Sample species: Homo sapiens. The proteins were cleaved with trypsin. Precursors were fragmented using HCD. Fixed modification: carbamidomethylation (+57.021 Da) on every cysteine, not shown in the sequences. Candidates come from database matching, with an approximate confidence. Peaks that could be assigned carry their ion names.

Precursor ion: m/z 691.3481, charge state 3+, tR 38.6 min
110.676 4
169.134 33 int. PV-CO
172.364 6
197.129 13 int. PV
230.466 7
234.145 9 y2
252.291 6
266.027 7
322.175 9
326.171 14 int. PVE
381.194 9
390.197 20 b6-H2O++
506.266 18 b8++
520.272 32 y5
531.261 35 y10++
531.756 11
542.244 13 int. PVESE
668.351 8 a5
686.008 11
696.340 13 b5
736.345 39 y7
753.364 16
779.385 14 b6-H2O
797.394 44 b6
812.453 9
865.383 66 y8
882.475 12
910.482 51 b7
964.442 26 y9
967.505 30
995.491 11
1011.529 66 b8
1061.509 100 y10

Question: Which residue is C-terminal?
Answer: K (lysine).

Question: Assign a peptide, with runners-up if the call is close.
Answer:
1. RYFQTTLTPVESEANTSK 99%

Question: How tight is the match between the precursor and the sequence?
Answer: The expected m/z is 691.3480, making the error +0.1 ppm.

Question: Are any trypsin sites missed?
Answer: 1, namely after R1.

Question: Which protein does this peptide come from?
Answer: Golgi-associated RAB2 interactor protein 2 (GARIN2, Q8N9W8), residues 345 to 362.

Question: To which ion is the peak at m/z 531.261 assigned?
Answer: The peak at m/z 531.261 is the ion y10++, which here means the last 10 residues (PVESEANTSK), charge 2+.